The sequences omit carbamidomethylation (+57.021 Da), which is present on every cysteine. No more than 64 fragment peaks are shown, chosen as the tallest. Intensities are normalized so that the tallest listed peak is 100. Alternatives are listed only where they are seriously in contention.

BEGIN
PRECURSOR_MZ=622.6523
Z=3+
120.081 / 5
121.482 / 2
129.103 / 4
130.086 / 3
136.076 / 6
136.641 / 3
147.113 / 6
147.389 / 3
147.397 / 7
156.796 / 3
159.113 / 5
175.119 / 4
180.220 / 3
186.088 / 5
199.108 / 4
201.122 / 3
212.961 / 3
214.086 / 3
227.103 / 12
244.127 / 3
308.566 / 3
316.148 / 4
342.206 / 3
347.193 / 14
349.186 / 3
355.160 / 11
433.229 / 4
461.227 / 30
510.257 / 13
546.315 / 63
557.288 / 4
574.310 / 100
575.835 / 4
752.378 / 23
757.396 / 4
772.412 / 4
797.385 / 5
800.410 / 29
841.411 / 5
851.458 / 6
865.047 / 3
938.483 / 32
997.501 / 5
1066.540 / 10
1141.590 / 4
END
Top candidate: (+43.01)-RFNIPEQSVELYAEK
Match confidence: probable, 85%
Close rivals: other [unlikely, 15%]
Formula: C83H128N22O27
Theoretical neutral mass: 1864.9319 Da
Precursor error: +1.7 ppm
Bond coverage: 9 of 14
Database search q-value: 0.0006
Order not fixed by the main ion series: R1-N3, P5-E6, E10-L11, A13-E14
Marked peaks: 120.081: immonium F | 129.103: y_1-H2O | 130.086: y_1-NH3 | 136.076: immonium Y | 147.113: y_1 | 199.108: PE-CO internal | 227.103: PE internal | 316.148: SVE internal | 347.193: y_3 | 355.160: PEQ internal | 433.229: a_3 | 461.227: b_3 | 510.257: y_4 | 546.315: a_4 | 557.288: b_4-NH3 | 574.310: b_4 | 752.378: y_6 | 772.412: a_6 | 800.410: b_6 | 851.458: y_7 | 938.483: y_8 | 1066.540: y_9

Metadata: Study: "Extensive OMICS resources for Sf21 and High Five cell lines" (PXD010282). The study covers Spodoptera frugiperda and Trichoplusia ni. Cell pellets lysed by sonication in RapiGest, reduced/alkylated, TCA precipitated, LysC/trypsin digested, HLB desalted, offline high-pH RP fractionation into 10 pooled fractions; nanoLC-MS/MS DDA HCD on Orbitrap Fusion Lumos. Conditions of this sample: strain: High Five; material: cells; extract: tryptic peptides, high pH reversed-phase prefractionated; method: MaxQuant Andromeda peak list, HCD FTMS. Proteolysis was carried out with trypsin. Charge deconvolution was applied to those fragments whose charge was readable.